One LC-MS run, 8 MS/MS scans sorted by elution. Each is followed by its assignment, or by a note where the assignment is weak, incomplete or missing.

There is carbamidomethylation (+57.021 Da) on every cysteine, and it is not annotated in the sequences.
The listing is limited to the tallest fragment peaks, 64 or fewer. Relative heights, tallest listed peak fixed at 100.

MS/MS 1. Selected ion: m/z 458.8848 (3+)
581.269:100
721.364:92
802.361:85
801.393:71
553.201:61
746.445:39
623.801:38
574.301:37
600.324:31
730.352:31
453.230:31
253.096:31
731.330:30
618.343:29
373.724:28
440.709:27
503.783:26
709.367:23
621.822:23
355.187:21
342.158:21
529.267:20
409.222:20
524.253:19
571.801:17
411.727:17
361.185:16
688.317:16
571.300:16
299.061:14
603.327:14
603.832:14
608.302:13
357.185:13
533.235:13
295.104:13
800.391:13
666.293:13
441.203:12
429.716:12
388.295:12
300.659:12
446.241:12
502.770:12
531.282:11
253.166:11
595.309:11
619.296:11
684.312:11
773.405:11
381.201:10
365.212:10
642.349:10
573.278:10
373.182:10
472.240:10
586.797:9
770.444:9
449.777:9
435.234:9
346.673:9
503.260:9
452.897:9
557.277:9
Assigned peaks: {"y3": 409.22, "y4": 524.25, "y5": 581.27, "y6": 709.37, "y6 2+": 355.19, "y7 2+": 411.73, "y11 2+": 619.30, "b2": 253.10, "b5": 553.20, "b6": 666.29, "y6-NH3 2+": 346.67}
Match: HDGQDLKGDYAR
Probability correct: 0.99
Chemical formula: C57H87N19O21
Bonds covered: 7 of 11
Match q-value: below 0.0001
Source protein: SpoVR-like protein (MXAN_5828, Q1D058)
Species: Myxococcus xanthus

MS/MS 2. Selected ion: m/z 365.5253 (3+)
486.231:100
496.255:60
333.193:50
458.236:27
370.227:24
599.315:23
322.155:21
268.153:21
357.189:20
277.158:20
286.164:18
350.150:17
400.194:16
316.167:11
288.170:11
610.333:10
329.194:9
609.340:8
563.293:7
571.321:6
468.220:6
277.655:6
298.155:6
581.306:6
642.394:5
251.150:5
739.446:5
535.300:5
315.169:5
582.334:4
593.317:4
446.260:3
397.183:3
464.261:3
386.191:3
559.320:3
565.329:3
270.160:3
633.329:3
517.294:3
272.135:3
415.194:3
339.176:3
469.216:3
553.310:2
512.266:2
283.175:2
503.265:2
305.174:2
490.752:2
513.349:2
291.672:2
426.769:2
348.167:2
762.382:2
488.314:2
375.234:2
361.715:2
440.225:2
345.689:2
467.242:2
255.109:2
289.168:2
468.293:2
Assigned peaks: {"y2": 333.19, "y3": 496.26, "y4": 609.34, "y4 2+": 305.17, "y7 2+": 512.27, "b3": 357.19, "b4": 486.23, "b5": 599.32, "b6": 762.38, "y2-NH3": 316.17, "y7-H2O 2+": 503.27, "b3-H2O": 339.18, "b4-H2O": 468.22, "b5-H2O": 581.31, "a3": 329.19, "a4": 458.24, "a5": 571.32, "YW-CO internal": 322.16, "YW internal": 350.15, "REE-H2O internal": 397.18, "REE internal": 415.19}
Match: AREELYWK
Probability correct: 0.99
Chemical formula: C51H75N13O14
Bonds covered: 5 of 7
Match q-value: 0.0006
Source protein: Acetyl-coenzyme A synthetase (acsA, Q1D984)
Species: Myxococcus xanthus
Likely interfering peptide: DRQPLIPERPIK, charge 4, m/z 366.22; its peaks: b2 272.14, b3 400.19, y4 513.35, b5 610.33, y5 642.39, y6 739.45

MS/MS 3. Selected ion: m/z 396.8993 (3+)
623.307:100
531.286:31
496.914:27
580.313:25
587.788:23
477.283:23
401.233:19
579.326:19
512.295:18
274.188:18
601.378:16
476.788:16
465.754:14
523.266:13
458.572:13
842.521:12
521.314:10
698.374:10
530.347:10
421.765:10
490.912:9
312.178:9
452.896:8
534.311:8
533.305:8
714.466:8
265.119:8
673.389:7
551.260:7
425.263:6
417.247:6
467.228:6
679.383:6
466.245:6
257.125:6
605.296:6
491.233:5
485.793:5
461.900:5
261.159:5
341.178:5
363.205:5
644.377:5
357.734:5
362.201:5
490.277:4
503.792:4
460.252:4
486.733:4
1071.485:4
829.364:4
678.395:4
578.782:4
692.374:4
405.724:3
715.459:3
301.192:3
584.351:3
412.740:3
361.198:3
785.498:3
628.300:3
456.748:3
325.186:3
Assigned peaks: {"y4": 530.35, "y5": 601.38, "y5 2+": 301.19, "y6": 714.47, "y6 2+": 357.73, "y7": 785.50, "y8": 842.52, "y8 2+": 421.77, "y9 2+": 485.79, "y10 2+": 521.31, "y5-NH3": 584.35, "y9-NH3 2+": 477.28}
Match: FAQGALANLRK
Probability correct: 0.99
Chemical formula: C53H89N17O14
Bonds covered: 7 of 10
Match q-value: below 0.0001
Source protein: 3-hydroxyacyl-CoA dehydrogenase (MXAN_5136, Q1D233)
Species: Myxococcus xanthus

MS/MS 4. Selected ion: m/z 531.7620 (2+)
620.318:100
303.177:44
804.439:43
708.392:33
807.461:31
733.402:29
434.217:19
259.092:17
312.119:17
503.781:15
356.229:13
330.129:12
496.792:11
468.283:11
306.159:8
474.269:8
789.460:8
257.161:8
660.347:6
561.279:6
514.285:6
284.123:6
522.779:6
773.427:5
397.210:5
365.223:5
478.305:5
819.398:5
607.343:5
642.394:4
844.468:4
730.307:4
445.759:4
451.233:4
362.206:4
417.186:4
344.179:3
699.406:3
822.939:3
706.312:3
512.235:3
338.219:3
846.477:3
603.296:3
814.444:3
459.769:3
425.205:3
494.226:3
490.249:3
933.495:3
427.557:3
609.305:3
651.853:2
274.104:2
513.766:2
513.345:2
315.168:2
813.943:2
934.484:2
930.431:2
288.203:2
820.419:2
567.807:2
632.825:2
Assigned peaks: {"y2": 306.16, "y3": 434.22, "y5": 620.32, "y6": 733.40, "y7": 804.44, "b2": 259.09, "b3": 330.13, "y5-NH3": 603.30, "b3-H2O": 312.12, "b4-H2O": 425.21, "b5-H2O": 512.24, "SVQ internal": 315.17}
Match: EEALSVQMR
Probability correct: 0.90
Chemical formula: C43H75N13O16S
Bonds covered: 5 of 8
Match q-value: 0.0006
Source protein: Polyketide synthase (MXAN_4528, Q1D3S7)
Species: Myxococcus xanthus
Likely interfering peptide: AGKVTELFAK, charge 2, m/z 532.31; its peaks: b3 257.16, b4 356.23, y4 478.31, y5 607.34, b7 699.41, y6 708.39, y7 807.46, b8 846.48

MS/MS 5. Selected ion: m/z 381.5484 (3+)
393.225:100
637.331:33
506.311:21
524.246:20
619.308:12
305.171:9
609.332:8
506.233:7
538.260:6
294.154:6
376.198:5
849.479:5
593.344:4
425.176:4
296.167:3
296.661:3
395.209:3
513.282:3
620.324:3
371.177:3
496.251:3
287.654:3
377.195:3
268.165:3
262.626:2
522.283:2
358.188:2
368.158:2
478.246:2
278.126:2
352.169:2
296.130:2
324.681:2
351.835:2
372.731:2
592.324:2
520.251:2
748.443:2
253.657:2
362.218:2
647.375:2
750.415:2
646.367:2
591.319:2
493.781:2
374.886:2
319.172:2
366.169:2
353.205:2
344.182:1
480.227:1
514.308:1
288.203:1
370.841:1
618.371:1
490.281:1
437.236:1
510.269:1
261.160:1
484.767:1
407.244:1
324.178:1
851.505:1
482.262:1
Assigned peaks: {"y3": 393.23, "y4": 506.31, "y4 2+": 253.66, "y6": 748.44, "y7": 849.48, "y8 2+": 493.78, "y9 2+": 522.28, "b3": 294.15, "b4": 395.21, "b5": 524.25, "b5 2+": 262.63, "b6": 637.33, "b6 2+": 319.17, "b7": 750.42, "b9 2+": 484.77, "y3-NH3": 376.20, "y9-H2O 2+": 513.28, "b4-H2O": 377.20, "b5-H2O": 506.23, "b6-H2O": 619.31, "a5": 496.25, "a6": 609.33, "IF internal": 261.16, "TEL internal": 344.18, "HTE internal": 368.16, "GHTE internal": 425.18}
Match: VGHTELIFAR
Probability correct: 0.50
Other contenders: VGHTELLFAR (prob. 0.50)

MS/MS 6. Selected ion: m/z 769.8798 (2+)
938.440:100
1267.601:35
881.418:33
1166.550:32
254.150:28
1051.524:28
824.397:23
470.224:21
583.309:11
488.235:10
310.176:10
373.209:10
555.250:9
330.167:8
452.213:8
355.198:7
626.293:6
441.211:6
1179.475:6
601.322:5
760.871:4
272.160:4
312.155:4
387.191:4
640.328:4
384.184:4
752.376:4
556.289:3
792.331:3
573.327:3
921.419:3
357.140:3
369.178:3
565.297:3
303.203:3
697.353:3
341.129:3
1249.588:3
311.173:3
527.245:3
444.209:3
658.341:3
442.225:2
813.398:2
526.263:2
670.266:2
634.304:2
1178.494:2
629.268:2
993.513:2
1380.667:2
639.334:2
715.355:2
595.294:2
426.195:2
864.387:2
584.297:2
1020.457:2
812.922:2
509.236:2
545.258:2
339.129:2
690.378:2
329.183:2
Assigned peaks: {"y2": 310.18, "y3": 441.21, "y5": 626.29, "y7": 824.40, "y8": 881.42, "y9": 938.44, "y10": 1051.52, "y10 2+": 526.26, "y11": 1166.55, "y12": 1267.60, "y12 2+": 634.30, "y13": 1380.67, "b3": 272.16, "b4": 373.21, "b5": 488.24, "b6": 601.32, "b7": 658.34, "b8": 715.36, "y8-NH3": 864.39, "y9-NH3": 921.42, "y12-H2O": 1249.59, "b3-H2O": 254.15, "b4-H2O": 355.20, "b5-H2O": 470.22, "b6-H2O": 583.31, "b7-H2O": 640.33, "b8-H2O": 697.35, "a6": 573.33, "precursor-H2O 2+": 760.87, "ITD-H2O internal": 312.16, "ITD internal": 330.17}
Match: GTITDLGGPTANMYK
Probability correct: 0.99
Chemical formula: C66H107N17O23S
Bonds covered: 10 of 14
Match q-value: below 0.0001
Source protein: Radical SAM domain protein (MXAN_5510, Q1D120)
Species: Myxococcus xanthus

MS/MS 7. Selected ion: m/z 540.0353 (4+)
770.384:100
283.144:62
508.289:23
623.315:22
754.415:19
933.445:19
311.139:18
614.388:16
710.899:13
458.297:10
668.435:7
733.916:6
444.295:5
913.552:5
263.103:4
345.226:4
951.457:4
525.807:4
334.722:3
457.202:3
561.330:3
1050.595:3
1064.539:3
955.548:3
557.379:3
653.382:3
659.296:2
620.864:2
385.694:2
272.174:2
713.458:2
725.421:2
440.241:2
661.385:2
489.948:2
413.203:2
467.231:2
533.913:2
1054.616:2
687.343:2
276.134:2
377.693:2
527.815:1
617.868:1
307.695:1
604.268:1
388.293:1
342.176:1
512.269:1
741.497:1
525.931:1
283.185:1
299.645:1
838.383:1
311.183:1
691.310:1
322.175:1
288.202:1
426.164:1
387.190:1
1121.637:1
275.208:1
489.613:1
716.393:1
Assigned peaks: {"y2": 275.21, "y3": 388.29, "y5": 614.39, "y5 2+": 307.70, "y6": 713.46, "y8": 955.55, "y9": 1054.62, "y9 2+": 527.82, "y11 2+": 620.86, "y13 2+": 733.92, "y13 3+": 489.61, "b3": 342.18, "b4": 457.20, "b5": 604.27, "b6": 691.31, "y13 3+ M+1": 489.95}
Match: NLNDFSPESVVNQVPELKK
Probability correct: 0.90
Chemical formula: C95H153N25O32
Bonds covered: 11 of 18
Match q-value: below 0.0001
Source protein: Type VI secretion system-associated protein (MXAN_4807, Q1D305)
Species: Myxococcus xanthus
Likely interfering peptide: FYFDYGLR, charge 2, m/z 540.76; its peaks: y2 288.20, b2 311.14, y3 345.23, y4 508.29, y5 623.32, y6 770.38, y7 933.45

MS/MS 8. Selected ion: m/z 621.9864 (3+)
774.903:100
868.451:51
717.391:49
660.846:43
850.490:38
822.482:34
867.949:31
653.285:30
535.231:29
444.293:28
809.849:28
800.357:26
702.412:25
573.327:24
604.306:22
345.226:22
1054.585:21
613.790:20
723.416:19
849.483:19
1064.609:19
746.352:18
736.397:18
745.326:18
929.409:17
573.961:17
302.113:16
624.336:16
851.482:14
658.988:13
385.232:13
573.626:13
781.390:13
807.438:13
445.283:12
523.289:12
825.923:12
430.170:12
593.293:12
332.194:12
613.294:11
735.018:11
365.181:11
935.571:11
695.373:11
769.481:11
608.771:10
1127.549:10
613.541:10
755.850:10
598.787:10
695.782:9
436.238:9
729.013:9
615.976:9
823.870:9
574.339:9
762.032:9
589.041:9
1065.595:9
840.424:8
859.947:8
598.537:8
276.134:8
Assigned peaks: {"y4": 436.24, "y6": 653.29, "y7": 800.36, "y8": 929.41, "y15 2+": 840.42, "b7": 723.42, "b8": 822.48, "b9": 935.57, "b10": 1064.61, "precursor-H2O 3+": 615.98}
Match: ALGRPLDVLEFGCGFGR
Probability correct: 0.90
Chemical formula: C83H130N24O23S
Bonds covered: 7 of 16
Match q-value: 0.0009
Source protein: Methyltransferase type 12 domain-containing protein (MXAN_4620, Q1D3I5)
Species: Myxococcus xanthus

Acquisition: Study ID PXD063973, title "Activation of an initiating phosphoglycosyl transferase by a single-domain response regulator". Sample source (organism): Myxococcus xanthus DK 1622. The study asks how the phosphorylated single-domain response regulator EpsW activates exopolysaccharide biosynthesis in Myxococcus xanthus. It compares whole-cell proteomes of an epsW deletion mutant and wild type, and uses MiniTurbo proximity labelling (mTurbo-EpsW versus an sfGFP-mTurbo control) in wild type, difE and difD difG mutant backgrounds to find EpsW interaction partners. Conditions of this sample: strain: DK1622 background; material: cells. The proteins were cleaved with trypsin. MS instrument: Orbitrap Exploris 480 | fragmentation: HCD.